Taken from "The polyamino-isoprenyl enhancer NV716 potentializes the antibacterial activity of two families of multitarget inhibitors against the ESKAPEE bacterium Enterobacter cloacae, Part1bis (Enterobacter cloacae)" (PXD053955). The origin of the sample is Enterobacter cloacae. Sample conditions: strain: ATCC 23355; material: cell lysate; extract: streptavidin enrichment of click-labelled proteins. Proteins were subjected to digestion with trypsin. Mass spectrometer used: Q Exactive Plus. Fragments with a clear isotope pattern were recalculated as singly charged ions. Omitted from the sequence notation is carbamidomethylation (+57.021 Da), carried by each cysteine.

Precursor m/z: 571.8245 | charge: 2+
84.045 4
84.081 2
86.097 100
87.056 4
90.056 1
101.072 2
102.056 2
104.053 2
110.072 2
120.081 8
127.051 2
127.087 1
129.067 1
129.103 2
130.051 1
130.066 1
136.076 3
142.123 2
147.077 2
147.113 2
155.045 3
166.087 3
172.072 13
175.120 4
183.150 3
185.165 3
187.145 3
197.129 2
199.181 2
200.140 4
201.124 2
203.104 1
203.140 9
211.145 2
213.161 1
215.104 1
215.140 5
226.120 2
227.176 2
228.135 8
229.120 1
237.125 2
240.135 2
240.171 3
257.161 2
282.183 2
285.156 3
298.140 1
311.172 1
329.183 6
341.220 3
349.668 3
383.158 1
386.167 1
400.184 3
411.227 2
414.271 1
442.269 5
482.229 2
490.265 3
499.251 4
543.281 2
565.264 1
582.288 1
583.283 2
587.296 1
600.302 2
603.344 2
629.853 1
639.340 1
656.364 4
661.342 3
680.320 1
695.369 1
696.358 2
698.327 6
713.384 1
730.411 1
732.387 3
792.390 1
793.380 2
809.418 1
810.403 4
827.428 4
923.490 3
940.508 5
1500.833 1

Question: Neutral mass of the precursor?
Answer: Evaluating 2 × (m/z − 1.00728) gives 1141.634 Da.

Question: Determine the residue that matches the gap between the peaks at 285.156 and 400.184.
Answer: Observed 115.028, residue mass 115.027, matched to aspartate (D).

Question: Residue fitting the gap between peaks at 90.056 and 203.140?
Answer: The gap is 113.084, which matches leucine or isoleucine (L/I), residue mass 113.084.

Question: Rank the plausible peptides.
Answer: GNIDVTLNIIA, probability 99%

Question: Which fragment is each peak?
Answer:
90.056 → y1+ +A
203.140 → y2+ +I
172.072 → b2+ +GN
285.156 → b3+ +I
400.184 → b4+ +D
499.251 → b5+ +V
600.302 → b6+ +T
713.384 → b7+ +L
827.428 → b8+ +N
940.508 → b9+ +I
155.045 → b2-NH3+
383.158 → b4-NH3+
482.229 → b5-NH3+
582.288 → b6-H2O+
695.369 → b7-H2O+
696.358 → b7-NH3+
809.418 → b8-H2O+
810.403 → b8-NH3+
923.490 → b9-NH3+
257.161 → a3+
187.145 → TL-CO internal
197.129 → TL-H2O internal
199.181 → II-CO internal
200.140 → NI-CO internal
201.124 → VT internal
215.104 → DV internal
215.140 → TL internal
227.176 → II internal
228.135 → NI internal
229.120 → ID internal
311.172 → TLN-H2O internal
329.183 → TLN internal
341.220 → LNI internal
442.269 → TLNI internal
86.097 → imm(L/I)
87.056 → imm(N)

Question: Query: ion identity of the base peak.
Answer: That's imm(L/I) at m/z 86.097, in other words the immonium ion of leucine or isoleucine.

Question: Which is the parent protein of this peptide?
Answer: Organic hydroperoxide resistance protein (HWQ14_01620, A0A7H8U9E0), residues 132 to 142; the same sequence is also encoded elsewhere (other genes: 7).

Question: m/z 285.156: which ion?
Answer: m/z 285.156 is labelled b3+, which refers to the first 3 residues (GNI), charge 1+.